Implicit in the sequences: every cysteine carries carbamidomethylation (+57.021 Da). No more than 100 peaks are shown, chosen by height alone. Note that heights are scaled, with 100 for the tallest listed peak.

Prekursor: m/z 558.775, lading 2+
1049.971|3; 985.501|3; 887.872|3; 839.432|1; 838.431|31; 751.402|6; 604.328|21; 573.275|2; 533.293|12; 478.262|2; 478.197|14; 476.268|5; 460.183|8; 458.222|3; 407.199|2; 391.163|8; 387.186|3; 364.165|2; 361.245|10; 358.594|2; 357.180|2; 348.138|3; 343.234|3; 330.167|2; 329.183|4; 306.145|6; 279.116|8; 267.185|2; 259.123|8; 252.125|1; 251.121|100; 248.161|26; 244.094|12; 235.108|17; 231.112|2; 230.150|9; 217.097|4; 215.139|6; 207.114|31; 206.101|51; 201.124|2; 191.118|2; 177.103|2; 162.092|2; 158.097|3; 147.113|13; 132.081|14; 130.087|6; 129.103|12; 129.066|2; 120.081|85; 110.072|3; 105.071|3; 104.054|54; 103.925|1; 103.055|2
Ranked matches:
  MFSFAGDITK: 99%
Mods: none | Explained intensity: 78% | Bond coverage: 9 of 9 | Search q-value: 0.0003 | Neutral mass: 1115.535 Da | Order not fixed by the main ion series: none
Fragment ions: imm M (104.05), imm F (120.08), int AG (129.07), y1-H2O (129.10), y1-NH3 (130.09), y1 (147.11), int FS-CO (207.11), int IT (215.14), int FS-H2O (217.10), y2-H2O (230.15), int FS (235.11), int AGD (244.09), y2 (248.16), a2 (251.12), a2 13C (252.13), b2 (279.12), int SFA (306.15), int DIT (330.17), y3-H2O (343.23), b3-H2O (348.14), int AGDI (357.18), y3 (361.25), int GDIT (387.19), int FAGD (391.16), y4 (476.27), y5 (533.29), y6 (604.33), y7 (751.40), y8 (838.43), y8 13C (839.43), y9 (985.50)

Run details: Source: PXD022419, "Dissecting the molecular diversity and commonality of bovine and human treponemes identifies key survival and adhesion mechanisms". Experimental condition: material: cell pellet. Proteolysis was carried out with trypsin. Recorded on Q Exactive.